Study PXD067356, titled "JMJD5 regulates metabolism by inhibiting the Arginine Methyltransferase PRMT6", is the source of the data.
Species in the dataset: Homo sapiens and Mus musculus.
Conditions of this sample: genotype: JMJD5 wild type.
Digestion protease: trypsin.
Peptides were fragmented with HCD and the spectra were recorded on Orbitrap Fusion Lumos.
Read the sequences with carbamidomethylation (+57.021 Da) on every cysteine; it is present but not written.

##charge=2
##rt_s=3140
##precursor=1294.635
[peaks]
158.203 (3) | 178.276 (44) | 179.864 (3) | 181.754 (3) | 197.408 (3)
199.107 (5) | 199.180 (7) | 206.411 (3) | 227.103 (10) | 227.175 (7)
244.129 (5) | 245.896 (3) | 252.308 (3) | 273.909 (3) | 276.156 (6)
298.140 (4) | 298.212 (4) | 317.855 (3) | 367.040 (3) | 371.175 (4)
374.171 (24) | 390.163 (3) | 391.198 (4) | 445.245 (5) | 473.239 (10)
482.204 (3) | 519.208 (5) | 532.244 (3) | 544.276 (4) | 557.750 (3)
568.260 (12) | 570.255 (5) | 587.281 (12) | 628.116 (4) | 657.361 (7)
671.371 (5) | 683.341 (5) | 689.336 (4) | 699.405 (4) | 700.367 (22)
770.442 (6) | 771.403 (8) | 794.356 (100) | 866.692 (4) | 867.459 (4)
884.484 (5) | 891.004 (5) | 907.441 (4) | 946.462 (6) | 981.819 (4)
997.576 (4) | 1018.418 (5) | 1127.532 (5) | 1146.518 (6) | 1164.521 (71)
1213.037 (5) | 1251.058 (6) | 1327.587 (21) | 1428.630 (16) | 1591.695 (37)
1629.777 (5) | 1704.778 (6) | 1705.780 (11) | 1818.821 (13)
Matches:
- LLAPEFVNIYTYPCIPEYEEK (0.99)
Modifications: only the fixed ones; Formula: C122H178N24O36S; Theoretical neutral mass: 2587.2556 Da; Intensity explained: 71%; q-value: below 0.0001; Protein: tRNA-uridine aminocarboxypropyltransferase 1 (DTWD1, Q8N5C7); Protein positions: 113-133; Taxon: Homo sapiens; Neutral mass: 2587.255 Da; Order taken from the database: P4-F6, P13-C14, P16-E17, Y18-E19, E20-K21
Fragment ions: 199.107 is internal PE-CO | 199.180 is a2 | 227.103 is internal PE | 227.175 is b2 | 276.156 is y2 | 298.140 is internal APE | 298.212 is b3 | 371.175 is internal PCI | 374.171 is internal PEF | 390.163 is internal PEY | 391.198 is internal NIY | 473.239 is internal PEFV | 519.208 is internal PEYE | 568.260 is y4 | 587.281 is internal PEFVN | 671.371 is b6 | 700.367 is internal PEFVNI | 770.442 is b7 | 794.356 is y6 | 867.459 is b8-NH3 | 884.484 is b8 | 907.441 is y7 | 997.576 is b9 | 1146.518 is y9-H2O | 1164.521 is y9 | 1327.587 is y10 | 1428.630 is y11 | 1591.695 is y12 | 1704.778 is y13 | 1705.780 is y13 M+1 | 1818.821 is y14